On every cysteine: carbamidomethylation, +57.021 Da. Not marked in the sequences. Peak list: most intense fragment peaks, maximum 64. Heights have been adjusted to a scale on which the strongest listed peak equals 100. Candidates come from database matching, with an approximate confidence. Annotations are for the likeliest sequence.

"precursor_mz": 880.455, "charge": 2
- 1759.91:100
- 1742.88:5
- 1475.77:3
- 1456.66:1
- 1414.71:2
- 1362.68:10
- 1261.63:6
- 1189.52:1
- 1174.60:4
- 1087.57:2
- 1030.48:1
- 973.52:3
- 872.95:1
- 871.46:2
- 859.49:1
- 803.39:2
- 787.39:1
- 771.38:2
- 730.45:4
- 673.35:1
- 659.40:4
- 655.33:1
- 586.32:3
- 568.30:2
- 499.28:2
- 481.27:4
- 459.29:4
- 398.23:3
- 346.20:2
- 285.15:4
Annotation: 346.20: y3 +QAK, 459.29: y4 +L, 659.40: y6 +SL, 730.45: y7 +A, 859.49: y8 +E, 973.52: y9 +N, 1087.57: y10 +N, 1174.60: y11 +S, 1261.63: y12 +S, 1362.68: y13 +T, 1475.77: y14 +I, 285.15: b3 +VGQ, 398.23: b4 +I, 499.28: b5 +T, 586.32: b6 +S, 673.35: b7 +S, 787.39: b8 +N, 1030.48: b10 +NE, 1414.71: b14, 481.27: b5-H2O, 568.30: b6-H2O, 655.33: b7-H2O, 871.46: p-H2O++, 1759.91: p
Proposed peptide: VGQITSSNNEASLLQAK, 0.99
Modified residues: none | Molecular formula: C73H126N22O28 | Calculated mass: 1758.9112 Da | Explained intensity: 93% | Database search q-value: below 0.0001 | Order not fixed by the main ion series: V1-Q3, S12-L13, Q15-K17

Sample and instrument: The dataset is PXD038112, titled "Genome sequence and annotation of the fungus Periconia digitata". The sample originates from Periconia digitata. Sample conditions: strain: Y3 (CNCM I-4278); material: mycelium. The digestion used trypsin. Acquisition was done on timsTOF Pro.